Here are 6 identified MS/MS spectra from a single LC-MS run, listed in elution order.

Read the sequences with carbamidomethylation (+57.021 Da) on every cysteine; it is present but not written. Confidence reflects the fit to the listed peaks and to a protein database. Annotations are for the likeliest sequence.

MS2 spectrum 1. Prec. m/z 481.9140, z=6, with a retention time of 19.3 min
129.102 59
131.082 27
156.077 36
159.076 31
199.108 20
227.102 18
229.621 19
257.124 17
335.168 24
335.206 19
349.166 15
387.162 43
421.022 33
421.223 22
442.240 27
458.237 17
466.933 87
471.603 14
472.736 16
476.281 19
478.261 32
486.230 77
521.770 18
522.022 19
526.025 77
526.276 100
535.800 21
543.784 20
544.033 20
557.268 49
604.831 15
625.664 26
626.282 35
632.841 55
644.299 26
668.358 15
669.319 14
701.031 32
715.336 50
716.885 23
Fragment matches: y(1) +H (156.077) | y(2) +T (257.124) | y(4) +GK (442.240) | y(6)^2 +VK (335.206) | y(10)^2 (535.800) | y(12)^2 +GH (632.841) | y(13)^2 +A (668.358) | y(14)^2 +P (716.885) | y(14)^3 (478.261) | y(18)^3 (625.664) | y(20)^3 +PE (701.031) | b(3) +DRD (387.162) | b(4) +V (486.230) | b(5) +A (557.268) | b(6) +S (644.299) | b(7) +A (715.336) | b(6)-18 (626.282) | b(7)-18^2 (349.166) | a(4) (458.237) | int. AS-28 (131.082) | int. AS (159.076) | int. PE-28 (199.108) | int. PE (227.102) | int. PEKAEN (669.319)
Proposed peptide: DRDVASAAPEKAENPAGHGSKEVKGKTH
Chance of being right: 0.99
Modified residues: none; Chemical formula: C120H196N40O43; Mass error: +0.8 ppm; Matched intensity: 56%; Bond coverage: 15 of 27; From protein: Polymerase delta-interacting protein 2 (POLDIP2, Q9Y2S7); Position in protein: 104-131; Species: Homo sapiens; Measured neutral mass: 2885.440 Da; Stretches of unproven order: D1-D3, P9-E10, K11-N14, G17-H18, G19-E22, V23-K24, G25-K26

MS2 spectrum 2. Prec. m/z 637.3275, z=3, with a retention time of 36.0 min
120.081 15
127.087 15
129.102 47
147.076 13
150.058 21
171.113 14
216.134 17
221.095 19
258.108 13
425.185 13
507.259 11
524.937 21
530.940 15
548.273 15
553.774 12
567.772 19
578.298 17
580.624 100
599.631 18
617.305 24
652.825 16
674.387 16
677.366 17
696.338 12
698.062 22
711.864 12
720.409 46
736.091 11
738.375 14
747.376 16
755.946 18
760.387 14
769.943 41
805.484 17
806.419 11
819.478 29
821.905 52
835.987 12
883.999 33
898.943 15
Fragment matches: y(1) +M (150.058) | y(2) +A (221.095) | y(5) +ASK (507.259) | y(6) +A (578.298) | y(7) +V (677.366) | y(15)^2 (821.905) | y(15)^3 (548.273) | y(16)^3 +P (580.624) | y(17)^2 +G (898.943) | y(17)^3 (599.631) | b(2) +LG (171.113) | b(10)^2 (567.772) | b(11)^2 +V (617.305)
Proposed peptide: LGPPESMREHVVAASKAM
Chance of being right: 0.99
Modified residues: none; Chemical formula: C81H136N24O25S2; Mass error: +3.0 ppm; Matched intensity: 40%; Bond coverage: 9 of 17; Measured neutral mass: 1908.961 Da; Stretches of unproven order: P4-H10, A14-K16

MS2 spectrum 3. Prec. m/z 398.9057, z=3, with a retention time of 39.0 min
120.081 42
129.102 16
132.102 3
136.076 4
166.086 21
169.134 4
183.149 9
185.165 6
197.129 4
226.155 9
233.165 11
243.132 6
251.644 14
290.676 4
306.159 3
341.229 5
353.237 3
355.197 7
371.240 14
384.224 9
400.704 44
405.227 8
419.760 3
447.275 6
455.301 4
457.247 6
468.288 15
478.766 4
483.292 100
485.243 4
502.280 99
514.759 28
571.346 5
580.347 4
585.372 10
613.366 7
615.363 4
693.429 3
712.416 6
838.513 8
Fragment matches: y(2) +RM (306.159) | y(3) +V (405.227) | y(4) +P (502.280) | y(4)^2 (251.644) | y(5) +L (615.363) | y(6) +P (712.416) | b(2) +KP (226.155) | b(4) +SA (384.224) | b(5) +V (483.292) | b(6) +P (580.347) | b(6)^2 (290.676) | b(7) +L (693.429) | y(4)-17^2 (243.132) | int. VP-28 (169.134) | int. VP (197.129) | int. PSAV (355.197)
Proposed peptide: KPSAVPLPVRM
Chance of being right: 0.99
Modified residues: none; Chemical formula: C54H95N15O13S; Mass error: -0.1 ppm; Matched intensity: 51%; Bond coverage: 7 of 10; From protein: Small ribosomal subunit protein mS35 (MRPS35, P82673); Position in protein: 77-87; Species: Homo sapiens; Measured neutral mass: 1193.695 Da; Stretches of unproven order: K1-P2, S3-A4, R10-M11

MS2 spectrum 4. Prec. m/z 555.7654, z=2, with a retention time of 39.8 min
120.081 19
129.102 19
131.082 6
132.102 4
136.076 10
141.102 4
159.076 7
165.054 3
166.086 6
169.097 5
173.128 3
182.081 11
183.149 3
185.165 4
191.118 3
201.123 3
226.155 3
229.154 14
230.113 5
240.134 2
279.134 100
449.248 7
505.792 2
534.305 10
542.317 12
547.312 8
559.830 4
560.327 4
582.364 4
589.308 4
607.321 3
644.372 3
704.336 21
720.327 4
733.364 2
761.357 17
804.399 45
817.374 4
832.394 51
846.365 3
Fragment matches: y(1) +Y (182.081) | y(2) +P (279.134) | b(5) (589.308) | b(6) +N[+0.9840] (704.336) | b(7) +G (761.357) | b(8) +A (832.394) | a(7) (733.364) | a(8) (804.399) | int. AP-28 (141.102) | int. AP (169.097) | Imm-F (120.081) | Imm-Y (136.076)
Proposed peptide: RDLGFN[+0.9840]GAPY
Chance of being right: 0.99
Modified residues: deamidation on N6; Chemical formula: C50H71N13O16; Mass error: +1.9 ppm; Matched intensity: 66%; Bond coverage: 5 of 9; From protein: FACT complex subunit SPT16 (SUPT16H, Q9Y5B9); Position in protein: 802-811; Species: Homo sapiens; Measured neutral mass: 1109.516 Da; Stretches of unproven order: R1-F5

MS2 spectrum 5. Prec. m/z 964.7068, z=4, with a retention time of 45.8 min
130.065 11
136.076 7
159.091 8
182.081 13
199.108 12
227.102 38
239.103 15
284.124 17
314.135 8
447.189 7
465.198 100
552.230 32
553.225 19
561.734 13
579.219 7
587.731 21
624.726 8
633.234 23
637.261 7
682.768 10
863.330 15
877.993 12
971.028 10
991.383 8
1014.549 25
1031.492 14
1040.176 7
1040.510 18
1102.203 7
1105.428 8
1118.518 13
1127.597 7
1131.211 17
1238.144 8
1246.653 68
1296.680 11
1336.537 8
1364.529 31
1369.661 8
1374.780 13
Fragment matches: y(1) +Y (182.081) | y(2) +G (239.103) | y(4) +PE (465.198) | y(5) +S (552.230) | y(9) (1031.492) | y(10) +S (1118.518) | y(22)^2 (1246.653) | b(8) (863.330) | b(9) +Q (991.383) | b(10) +N (1105.428) | b(10)^2 (553.225) | b(11)^2 +C (633.234) | b(12) +V (1364.529) | b(12)^2 (682.768) | b(24)^2 (1369.661) | b(28)^3 (1040.176) | b(29)^3 +W (1102.203) | b(30)^3 +S (1131.211) | y(4)-18 (447.189) | y(22)-17^2 (1238.144) | b(11)-17^2 (624.726) | a(12) (1336.537) | int. TP (199.108) | int. PE (227.102) | int. PEG (284.124) | int. SPE (314.135) | Imm-Y (136.076) | Imm-W (159.091) | b(28)^3 13C (1040.510)
Proposed peptide: GTGCRSEDQNCVPPLQERKVTPIDSPPVWSPEGY
Chance of being right: 0.90
Modified residues: only the fixed ones; Chemical formula: C165H255N47O56S2; Mass error: -0.3 ppm; Matched intensity: 80%; Bond coverage: 12 of 33; From protein: Protein PRRC2B (PRRC2B, Q5JSZ5); Position in protein: 716-749; Species: Homo sapiens; Measured neutral mass: 3854.798 Da; Stretches of unproven order: G1-D8, P13-D24, P26-V28, P31-E32

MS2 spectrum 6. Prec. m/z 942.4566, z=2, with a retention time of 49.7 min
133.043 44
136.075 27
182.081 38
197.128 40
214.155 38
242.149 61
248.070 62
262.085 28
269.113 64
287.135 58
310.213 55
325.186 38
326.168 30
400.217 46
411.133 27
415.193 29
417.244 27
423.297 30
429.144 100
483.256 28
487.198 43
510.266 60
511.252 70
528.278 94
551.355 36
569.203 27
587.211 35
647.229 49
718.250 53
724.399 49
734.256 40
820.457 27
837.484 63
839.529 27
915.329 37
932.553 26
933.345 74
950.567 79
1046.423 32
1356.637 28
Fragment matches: y(1) +Y (182.081) | y(2) +S (269.113) | y(3) +C (429.144) | y(5) +GT (587.211) | y(6) +M (718.250) | y(9) +GGT (933.345) | y(10) +I (1046.423) | b(2) +QL (242.149) | b(4) +TG (400.217) | b(5) +Q (528.278) | b(7) +PV (724.399) | b(8) +L (837.484) | b(9) +I (950.567) | y(3)-18 (411.133) | y(5)-18 (569.203) | y(9)-18 (915.329) | b(3)-18 (325.186) | b(3)-17 (326.168) | b(5)-18 (510.266) | b(5)-17 (511.252) | b(8)-17 (820.457) | b(9)-18 (932.553) | a(2) (214.155) | int. PV (197.128) | int. CS (248.070) | int. TC (262.085) | int. TGQ (287.135) | int. PVL (310.213) | int. PVLI (423.297) | Imm-C(cam) (133.043) | Imm-Y (136.075)
Proposed peptide: QLTGQPVLIGGTMGTCSY via the M+1 peak
Chance of being right: 0.99
Modified residues: only the fixed ones; Chemical formula: C80H131N21O27S2; Matched intensity: 83%; Bond coverage: 11 of 17; From protein: RNA-splicing ligase RtcB homolog (RTCB, Q9Y3I0); Position in protein: 393-410; Species: Homo sapiens; Measured neutral mass: 1882.899 Da (M+1 peak); Stretches of unproven order: Q1-L2, T3-G4, P6-V7, G10-T12, G14-T15

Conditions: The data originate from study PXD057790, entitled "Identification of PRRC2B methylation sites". Species sampled: Homo sapiens. The study asks whether arginines in the RG-rich regions of the human RNA-binding protein PRRC2B are methylated. HA-tagged PRRC2B was immunoprecipitated from transfected HEK 293T cells, digested with chymotrypsin and analysed by LC-MS/MS to map methylated arginines. Conditions of this sample: strain: HEK 293T; extract: chymotrypsin digest. Protease used: chymotrypsin. Data were collected with HCD fragmentation on Q Exactive.